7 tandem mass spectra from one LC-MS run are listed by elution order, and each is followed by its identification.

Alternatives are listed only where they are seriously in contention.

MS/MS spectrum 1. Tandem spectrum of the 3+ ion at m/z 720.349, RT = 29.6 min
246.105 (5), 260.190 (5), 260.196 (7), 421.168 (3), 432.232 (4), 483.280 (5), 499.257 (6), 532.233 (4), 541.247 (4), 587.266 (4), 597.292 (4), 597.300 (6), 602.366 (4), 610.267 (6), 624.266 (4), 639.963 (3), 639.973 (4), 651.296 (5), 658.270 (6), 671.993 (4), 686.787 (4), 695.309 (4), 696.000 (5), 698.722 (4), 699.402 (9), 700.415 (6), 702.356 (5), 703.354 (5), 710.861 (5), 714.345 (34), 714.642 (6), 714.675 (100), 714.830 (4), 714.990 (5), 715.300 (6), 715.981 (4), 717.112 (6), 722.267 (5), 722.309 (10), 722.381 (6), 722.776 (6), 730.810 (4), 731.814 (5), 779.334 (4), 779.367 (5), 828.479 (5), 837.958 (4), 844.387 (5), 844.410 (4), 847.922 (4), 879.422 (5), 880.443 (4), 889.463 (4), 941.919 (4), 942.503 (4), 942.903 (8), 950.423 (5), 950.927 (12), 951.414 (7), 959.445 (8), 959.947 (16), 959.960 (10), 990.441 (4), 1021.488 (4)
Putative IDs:
1. QIC(cam)AEHNLDHNGAPIGGDIK [0.90]
Formula: C90H143N29O31S
Protein: Tubulin-like protein CetZ (NEF87_000709, A0ABY6HLN9)
Explained peaks: 260.196 [y2] | 699.402 [y7] | 597.300 [y12^2] | 710.861 [y14^2] | 879.422 [y17^2] | 959.445 [y18^2] | 639.963 [y18^3] | 541.247 [b9^2] | 695.309 [b12^2] | 730.810 [b13^2] | 779.334 [b14^2] | 950.423 [b18^2] | 702.356 [y14-NH3^2] | 950.927 [y18-NH3^2] | 532.233 [b9-H2O^2] | 658.270 [b11-NH3^2] | 686.787 [b12-NH3^2] | 722.309 [b13-NH3^2] | 941.919 [b18-NH3^2] | 714.345 [precursor-H2O^3] | 714.675 [precursor-NH3^3] | 959.947 [y18^2 isotope]

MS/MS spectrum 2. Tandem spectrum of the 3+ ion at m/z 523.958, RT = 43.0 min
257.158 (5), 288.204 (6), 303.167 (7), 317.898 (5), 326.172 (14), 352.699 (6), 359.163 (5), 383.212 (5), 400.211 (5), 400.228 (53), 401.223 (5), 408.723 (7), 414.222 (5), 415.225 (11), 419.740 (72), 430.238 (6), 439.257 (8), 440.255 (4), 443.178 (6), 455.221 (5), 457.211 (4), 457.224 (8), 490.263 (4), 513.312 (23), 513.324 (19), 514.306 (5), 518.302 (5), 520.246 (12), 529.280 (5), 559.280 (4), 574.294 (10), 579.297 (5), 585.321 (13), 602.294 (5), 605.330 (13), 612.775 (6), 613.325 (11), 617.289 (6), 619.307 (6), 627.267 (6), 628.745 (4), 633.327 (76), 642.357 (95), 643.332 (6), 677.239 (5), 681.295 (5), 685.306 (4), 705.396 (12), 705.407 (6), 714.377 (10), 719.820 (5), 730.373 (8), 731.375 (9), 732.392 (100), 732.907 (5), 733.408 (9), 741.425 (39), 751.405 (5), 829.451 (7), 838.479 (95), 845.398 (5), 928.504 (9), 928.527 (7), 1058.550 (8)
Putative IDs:
1. FKDEIVPVEIPQR [0.99]
Formula: C72H116N18O21
Protein: 3-ketoacyl-CoA thiolase (NEF87_002392, A0ABY6HTA3)
Explained peaks: 400.228 [y3] | 513.312 [y4] | 257.158 [y4^2] | 642.357 [y5] | 741.425 [y6] | 838.479 [y7] | 419.740 [y7^2] | 520.246 [b4] | 633.327 [b5] | 732.392 [b6] | 829.451 [b7] | 415.225 [b7^2] | 928.504 [b8] | 529.280 [b9^2] | 714.377 [b6-H2O] | 605.330 [a5] | 326.172 [internal-PVE] | 439.257 [internal-EIVP]

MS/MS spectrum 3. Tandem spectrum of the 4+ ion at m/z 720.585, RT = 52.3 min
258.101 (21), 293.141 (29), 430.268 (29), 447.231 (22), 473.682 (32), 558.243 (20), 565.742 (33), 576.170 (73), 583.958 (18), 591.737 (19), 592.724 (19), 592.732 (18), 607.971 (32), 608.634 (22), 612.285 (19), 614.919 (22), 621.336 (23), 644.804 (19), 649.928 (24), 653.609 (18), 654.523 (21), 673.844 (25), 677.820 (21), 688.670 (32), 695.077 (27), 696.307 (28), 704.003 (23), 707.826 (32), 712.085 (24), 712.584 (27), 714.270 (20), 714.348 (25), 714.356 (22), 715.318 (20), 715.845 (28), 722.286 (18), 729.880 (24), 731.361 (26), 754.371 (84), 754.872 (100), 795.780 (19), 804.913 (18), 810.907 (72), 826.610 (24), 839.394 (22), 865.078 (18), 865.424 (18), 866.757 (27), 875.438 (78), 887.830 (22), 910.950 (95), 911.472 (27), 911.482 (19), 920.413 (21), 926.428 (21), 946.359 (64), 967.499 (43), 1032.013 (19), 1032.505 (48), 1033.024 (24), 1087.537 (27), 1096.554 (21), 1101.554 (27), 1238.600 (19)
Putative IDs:
1. NGDC(cam)ELQELAEIYEIRDHQFQGSK [0.90]
Formula: C122H187N35O44S
Protein: NAD(P)H-quinone oxidoreductase subunit I, chloroplastic (NEF87_001209, A0ABY6HR14)
Explained peaks: 754.371 [y12^2] | 810.907 [y13^2] | 875.438 [y14^2] | 583.958 [y14^3] | 910.950 [y15^2] | 967.499 [y16^2] | 1032.013 [y17^2] | 865.078 [y21^3] | 677.820 [y22^4] | 576.170 [b5] | 946.359 [b8] | 1087.537 [y18-NH3^2] | 754.872 [y12^2 isotope]

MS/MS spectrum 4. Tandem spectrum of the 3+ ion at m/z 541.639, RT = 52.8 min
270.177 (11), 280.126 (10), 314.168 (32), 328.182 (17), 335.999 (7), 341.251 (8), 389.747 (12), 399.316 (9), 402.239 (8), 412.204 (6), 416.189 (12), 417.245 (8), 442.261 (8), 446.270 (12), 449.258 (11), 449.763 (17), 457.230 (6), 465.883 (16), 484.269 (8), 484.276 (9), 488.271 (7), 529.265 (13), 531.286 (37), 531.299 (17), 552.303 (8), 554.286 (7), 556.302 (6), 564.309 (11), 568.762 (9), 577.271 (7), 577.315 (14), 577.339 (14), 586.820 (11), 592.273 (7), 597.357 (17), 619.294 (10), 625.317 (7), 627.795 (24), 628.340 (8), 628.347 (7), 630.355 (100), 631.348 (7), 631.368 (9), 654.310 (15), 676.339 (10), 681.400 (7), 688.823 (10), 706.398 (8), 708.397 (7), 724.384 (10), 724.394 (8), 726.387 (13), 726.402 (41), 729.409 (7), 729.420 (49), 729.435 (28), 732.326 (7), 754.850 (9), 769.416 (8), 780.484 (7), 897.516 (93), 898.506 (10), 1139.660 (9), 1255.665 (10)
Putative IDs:
1. AVVVDLEPAVVENIR [0.99]
Formula: C72H123N19O23
Protein: Tubulin-like protein CetZ (NEF87_000710, A0ABY6HLN7)
Explained peaks: 402.239 [y3] | 531.286 [y4] | 630.355 [y5] | 729.420 [y6] | 897.516 [y8] | 449.258 [y8^2] | 270.177 [b3] | 484.276 [b5] | 597.357 [b6] | 726.402 [b7] | 708.397 [b7-H2O] | 314.168 [internal-VVD] | 457.230 [internal-VDLE]

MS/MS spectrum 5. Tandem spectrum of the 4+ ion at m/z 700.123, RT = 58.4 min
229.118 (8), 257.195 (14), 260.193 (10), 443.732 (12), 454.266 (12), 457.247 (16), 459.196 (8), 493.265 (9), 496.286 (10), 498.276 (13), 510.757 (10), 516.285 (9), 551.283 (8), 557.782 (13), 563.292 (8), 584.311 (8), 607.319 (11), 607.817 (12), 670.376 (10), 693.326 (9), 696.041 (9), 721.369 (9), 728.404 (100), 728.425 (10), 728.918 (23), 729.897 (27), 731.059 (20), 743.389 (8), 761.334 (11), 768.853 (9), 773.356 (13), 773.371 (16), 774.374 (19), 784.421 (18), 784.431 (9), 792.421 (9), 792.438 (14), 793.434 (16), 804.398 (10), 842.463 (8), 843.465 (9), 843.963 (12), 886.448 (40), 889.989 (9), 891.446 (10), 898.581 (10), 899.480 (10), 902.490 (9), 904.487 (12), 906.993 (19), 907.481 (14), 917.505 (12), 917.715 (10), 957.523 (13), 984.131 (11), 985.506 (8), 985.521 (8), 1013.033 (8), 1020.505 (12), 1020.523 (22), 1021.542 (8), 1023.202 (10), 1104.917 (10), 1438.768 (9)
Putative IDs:
1. SEGKIEEIVEVEPPKIPMDFAQALK [0.90]
Formula: C126H205N29O40S
Protein: ATP citrate synthase (NEF87_000072, A0ABY6HJT3)
Explained peaks: 260.193 [y2] | 792.421 [y7] | 1020.523 [y9] | 510.757 [y9^2] | 728.404 [y13^2] | 842.463 [y15^2] | 906.993 [y16^2] | 773.371 [b7] | 886.448 [b8] | 443.732 [b8^2] | 985.521 [b9] | 493.265 [b9^2] | 557.782 [b10^2] | 607.319 [b11^2] | 1438.768 [y13-NH3] | 784.421 [y14-NH3^2] | 957.523 [a9] | 607.817 [b11^2 isotope]

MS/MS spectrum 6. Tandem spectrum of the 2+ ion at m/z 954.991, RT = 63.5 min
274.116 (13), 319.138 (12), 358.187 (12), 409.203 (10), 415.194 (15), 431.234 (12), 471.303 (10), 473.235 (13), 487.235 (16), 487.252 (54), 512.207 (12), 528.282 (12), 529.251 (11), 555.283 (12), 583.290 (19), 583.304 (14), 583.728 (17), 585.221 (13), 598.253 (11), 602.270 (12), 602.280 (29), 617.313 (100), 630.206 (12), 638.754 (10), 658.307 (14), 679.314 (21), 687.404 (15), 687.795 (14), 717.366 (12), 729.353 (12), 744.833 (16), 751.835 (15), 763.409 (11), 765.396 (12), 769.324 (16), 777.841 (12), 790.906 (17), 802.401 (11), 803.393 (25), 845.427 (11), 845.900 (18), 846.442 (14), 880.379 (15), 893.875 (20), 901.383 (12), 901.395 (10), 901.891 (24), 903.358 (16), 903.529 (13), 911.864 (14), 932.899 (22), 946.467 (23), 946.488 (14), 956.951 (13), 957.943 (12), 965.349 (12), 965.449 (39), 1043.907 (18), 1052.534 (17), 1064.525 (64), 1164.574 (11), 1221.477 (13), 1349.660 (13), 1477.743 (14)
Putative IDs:
1. GNFILNSVVYSLDPENK [0.90]
Formula: C86H133N21O28
Protein: Uncharacterized protein (NEF87_001361, A0ABY6HR88)
Explained peaks: 487.252 [y4] | 602.280 [y5] | 802.401 [y7] | 965.449 [y8] | 1064.525 [y9] | 1477.743 [y13] | 319.138 [b3] | 617.313 [y11-NH3^2] | 415.194 [b4-NH3] | 528.282 [b5-NH3] | 729.353 [b7-NH3] | 946.467 [precursor-NH3^2]

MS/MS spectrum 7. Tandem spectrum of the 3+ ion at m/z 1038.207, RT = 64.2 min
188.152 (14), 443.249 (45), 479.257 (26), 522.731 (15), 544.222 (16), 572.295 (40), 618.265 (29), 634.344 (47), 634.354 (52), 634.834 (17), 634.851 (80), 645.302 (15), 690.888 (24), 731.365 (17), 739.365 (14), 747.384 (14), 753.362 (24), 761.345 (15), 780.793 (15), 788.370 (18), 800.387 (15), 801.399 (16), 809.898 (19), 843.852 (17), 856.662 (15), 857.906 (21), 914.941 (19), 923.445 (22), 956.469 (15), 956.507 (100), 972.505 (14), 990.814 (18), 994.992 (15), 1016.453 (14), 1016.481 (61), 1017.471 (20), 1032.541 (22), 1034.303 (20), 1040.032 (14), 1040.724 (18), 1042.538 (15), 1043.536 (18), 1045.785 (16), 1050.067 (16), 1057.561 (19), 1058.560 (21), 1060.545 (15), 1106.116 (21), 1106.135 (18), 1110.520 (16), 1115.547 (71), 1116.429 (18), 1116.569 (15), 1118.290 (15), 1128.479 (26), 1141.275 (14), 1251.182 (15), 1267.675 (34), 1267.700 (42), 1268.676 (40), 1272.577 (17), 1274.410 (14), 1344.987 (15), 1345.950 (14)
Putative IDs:
1. ISELEDTDIVSSNTLDLPLTPLDENLQK [0.90]
Formula: C134H222N32O52
Protein: Uncharacterized protein (NEF87_001361, A0ABY6HR88)
Explained peaks: 956.507 [y8] | 1057.561 [y9] | 1267.700 [y11] | 634.344 [y11^2] | 690.888 [y12^2] | 443.249 [b4] | 572.295 [b5] | 788.370 [b7] | 1016.481 [b9] | 1115.547 [b10] | 1040.032 [y19-H2O^2] | 1032.541 [precursor-NH3^3] | 1058.560 [y9 isotope]

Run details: Source organism: Candidatus Lokiarchaeum ossiferum. The study asks which proteins interact with the archaeal actin homologue (Lokiactin) in the Asgard archaeon Candidatus Lokiarchaeum ossiferum, as part of work on actin-dependent protrusion dynamics and crawling motility. Formaldehyde-crosslinked enrichment cultures were lysed, and Lokiactin complexes were immunoprecipitated with an anti-Lokiactin antibody, with IgG beads as the negative control, in replicate pull-downs. Conditions of this sample: material: formaldehyde-crosslinked cell lysate; treatment: anti-Lokiactin antibody pull-down; extract: immunoprecipitation, on-bead digest. Proteolysis: trypsin. For these measurements the instrument was timsTOF HT.